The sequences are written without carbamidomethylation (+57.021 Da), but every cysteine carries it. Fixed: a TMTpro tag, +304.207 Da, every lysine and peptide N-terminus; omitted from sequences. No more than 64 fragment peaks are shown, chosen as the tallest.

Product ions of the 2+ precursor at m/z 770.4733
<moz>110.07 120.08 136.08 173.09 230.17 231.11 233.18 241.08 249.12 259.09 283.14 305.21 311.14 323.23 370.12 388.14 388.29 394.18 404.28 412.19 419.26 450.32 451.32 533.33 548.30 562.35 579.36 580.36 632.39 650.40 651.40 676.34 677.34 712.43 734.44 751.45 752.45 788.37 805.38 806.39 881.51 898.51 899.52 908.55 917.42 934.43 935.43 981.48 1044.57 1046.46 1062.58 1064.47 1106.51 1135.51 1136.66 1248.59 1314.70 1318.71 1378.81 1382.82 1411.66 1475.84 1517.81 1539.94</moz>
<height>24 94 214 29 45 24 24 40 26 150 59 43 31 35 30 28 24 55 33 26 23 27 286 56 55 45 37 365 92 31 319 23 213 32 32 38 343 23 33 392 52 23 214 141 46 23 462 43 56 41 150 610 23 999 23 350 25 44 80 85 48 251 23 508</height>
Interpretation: VEVPVGGFK
Confidence: 0.90
Runners-up: none found
Calculated monoisotopic mass: 1538.9318 Da
Explained intensity: 17%
Neutral mass: 1538.932 Da
Residues whose order the peaks leave open: P4-V5, G6-F8
Explained peaks: 451.32: y1, 712.43: y4, 908.55: y6, 1136.66: y8, 404.28: b1, 533.33: b2, 632.39: b3, 1539.94: parent, 120.08: immonium F, 305.21: tag ion

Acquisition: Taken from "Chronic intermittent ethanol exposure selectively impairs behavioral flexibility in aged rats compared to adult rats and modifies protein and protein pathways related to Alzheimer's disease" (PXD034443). The sample was obtained from Rattus norvegicus. The sample: material: hippocampus; time: aged (70 weeks old at start); tmt mix: ethanol gavage and water gavage rats; fraction: 9. Enzymatic digestion was performed using trypsin. The instrument in this experiment was Q Exactive HF.